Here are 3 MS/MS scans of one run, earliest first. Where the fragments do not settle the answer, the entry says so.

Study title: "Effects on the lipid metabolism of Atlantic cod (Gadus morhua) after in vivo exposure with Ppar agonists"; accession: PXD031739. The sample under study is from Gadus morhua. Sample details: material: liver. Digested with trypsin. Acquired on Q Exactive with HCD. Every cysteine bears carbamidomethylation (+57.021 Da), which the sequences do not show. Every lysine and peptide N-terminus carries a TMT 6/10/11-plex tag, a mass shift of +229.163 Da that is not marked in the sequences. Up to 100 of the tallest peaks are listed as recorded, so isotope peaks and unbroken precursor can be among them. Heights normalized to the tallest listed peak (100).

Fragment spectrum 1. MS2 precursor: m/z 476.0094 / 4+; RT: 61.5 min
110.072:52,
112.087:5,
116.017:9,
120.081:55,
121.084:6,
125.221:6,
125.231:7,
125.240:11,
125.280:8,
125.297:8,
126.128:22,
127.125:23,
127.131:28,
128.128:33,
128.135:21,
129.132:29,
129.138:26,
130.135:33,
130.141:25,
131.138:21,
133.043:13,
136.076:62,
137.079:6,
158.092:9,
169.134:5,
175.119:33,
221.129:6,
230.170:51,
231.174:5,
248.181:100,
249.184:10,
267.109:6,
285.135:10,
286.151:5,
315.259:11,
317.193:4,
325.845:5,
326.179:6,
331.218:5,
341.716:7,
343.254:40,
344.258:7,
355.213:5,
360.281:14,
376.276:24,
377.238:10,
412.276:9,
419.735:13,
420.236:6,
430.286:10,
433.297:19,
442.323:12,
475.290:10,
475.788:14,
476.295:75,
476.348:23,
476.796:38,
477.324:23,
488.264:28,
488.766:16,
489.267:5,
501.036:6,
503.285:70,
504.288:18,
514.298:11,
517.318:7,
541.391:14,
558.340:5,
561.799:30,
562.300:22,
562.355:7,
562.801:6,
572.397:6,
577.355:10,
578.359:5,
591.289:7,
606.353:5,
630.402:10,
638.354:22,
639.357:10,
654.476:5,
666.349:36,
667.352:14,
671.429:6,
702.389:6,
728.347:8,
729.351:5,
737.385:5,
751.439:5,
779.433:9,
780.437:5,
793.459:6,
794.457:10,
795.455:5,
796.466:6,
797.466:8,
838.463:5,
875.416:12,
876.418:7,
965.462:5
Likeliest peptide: no peptide assigned

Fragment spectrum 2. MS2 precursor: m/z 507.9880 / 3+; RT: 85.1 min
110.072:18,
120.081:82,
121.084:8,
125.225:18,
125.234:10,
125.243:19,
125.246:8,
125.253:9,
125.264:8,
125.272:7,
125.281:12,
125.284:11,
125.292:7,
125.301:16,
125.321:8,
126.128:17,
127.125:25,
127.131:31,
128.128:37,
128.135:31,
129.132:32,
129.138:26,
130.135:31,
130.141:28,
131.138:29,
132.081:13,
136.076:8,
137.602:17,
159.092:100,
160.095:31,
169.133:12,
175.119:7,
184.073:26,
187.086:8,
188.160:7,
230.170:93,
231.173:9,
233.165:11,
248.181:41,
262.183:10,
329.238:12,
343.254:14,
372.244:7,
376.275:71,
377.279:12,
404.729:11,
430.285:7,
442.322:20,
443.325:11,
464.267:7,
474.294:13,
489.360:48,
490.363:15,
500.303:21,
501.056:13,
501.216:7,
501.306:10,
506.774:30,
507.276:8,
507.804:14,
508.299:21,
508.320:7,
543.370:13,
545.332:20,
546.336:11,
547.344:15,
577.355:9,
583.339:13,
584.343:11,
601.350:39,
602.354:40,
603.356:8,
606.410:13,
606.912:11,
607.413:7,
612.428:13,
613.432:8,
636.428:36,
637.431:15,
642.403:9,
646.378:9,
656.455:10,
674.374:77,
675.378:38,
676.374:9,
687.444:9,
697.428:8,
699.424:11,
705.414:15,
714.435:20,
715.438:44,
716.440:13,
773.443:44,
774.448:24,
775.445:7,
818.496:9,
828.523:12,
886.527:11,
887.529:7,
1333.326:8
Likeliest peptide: LMAEVLFLK (0.99)
Mods: only the fixed ones
Formula: C67[13C]8H126N12[15N]2O16S
Fragment ions:
ion	m/z
immonium F	120.08
immonium F isotope	121.08
reporter ion	126.13
reporter ion	127.13
reporter ion	127.13
reporter ion	128.13
reporter ion	128.14
reporter ion	129.13
reporter ion	129.14
reporter ion	130.14
reporter ion	130.14
reporter ion	131.14
cleaved tag	230.17
cleaved tag isotope	231.17
b1	343.25
y1	376.28
y1 isotope	377.28
b2	474.29
y2	489.36
y2 isotope	490.36
b3	545.33
b3 isotope	546.34
y3	636.43
y3 isotope	637.43
a4	646.38
b4	674.37
b4 isotope	675.38
b5	773.44
b5 isotope	774.45
b5 2nd isotope	775.45
b6	886.53
b6 isotope	887.53

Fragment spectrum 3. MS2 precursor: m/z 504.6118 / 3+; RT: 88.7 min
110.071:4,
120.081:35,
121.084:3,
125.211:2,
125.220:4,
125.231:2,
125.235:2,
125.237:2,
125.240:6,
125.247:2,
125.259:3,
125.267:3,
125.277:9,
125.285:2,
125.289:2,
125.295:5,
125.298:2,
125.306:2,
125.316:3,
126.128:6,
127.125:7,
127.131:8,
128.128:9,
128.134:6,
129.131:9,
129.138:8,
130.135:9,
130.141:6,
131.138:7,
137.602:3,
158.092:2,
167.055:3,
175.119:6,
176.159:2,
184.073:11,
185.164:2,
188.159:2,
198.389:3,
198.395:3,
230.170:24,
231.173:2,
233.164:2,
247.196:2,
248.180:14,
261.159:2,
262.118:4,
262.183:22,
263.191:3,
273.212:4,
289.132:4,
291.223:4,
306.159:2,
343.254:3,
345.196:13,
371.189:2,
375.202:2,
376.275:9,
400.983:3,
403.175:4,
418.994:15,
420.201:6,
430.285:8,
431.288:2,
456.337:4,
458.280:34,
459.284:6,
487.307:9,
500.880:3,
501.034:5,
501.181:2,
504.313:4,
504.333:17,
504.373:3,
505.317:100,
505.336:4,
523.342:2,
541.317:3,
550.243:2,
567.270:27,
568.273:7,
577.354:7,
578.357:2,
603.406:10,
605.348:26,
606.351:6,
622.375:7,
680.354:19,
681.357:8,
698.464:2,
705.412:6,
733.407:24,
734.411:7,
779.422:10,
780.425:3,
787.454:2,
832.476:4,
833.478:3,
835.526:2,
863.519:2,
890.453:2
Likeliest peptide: DLFQVIFNMR (0.99)
Mods: only the fixed ones
Formula: C67[13C]4H111N16[15N]O17S
Fragment ions:
ion	m/z
immonium F	120.08
immonium F isotope	121.08
reporter ion	126.13
reporter ion	127.13
reporter ion	127.13
reporter ion	128.13
reporter ion	128.13
reporter ion	129.13
reporter ion	129.14
reporter ion	130.14
reporter ion	130.14
reporter ion	131.14
y1-17	158.09
y1	175.12
cleaved tag	230.17
cleaved tag isotope	231.17
int(LF-28)	233.16
int(LF)	261.16
int(FN)	262.12
y2-17	289.13
y2	306.16
b1	345.20
int(FQV)	375.20
y3-17	403.18
y3	420.20
a2	430.29
a2 isotope	431.29
b2	458.28
b2 isotope	459.28
y4-17	550.24
y4	567.27
y4 isotope	568.27
a3	577.35
a3 isotope	578.36
b3	605.35
b3 isotope	606.35
y5	680.35
y5 isotope	681.36
a4	705.41
b4	733.41
b4 isotope	734.41
y6	779.42
y6 isotope	780.43
b5	832.48
b5 isotope	833.48
y7-17	890.45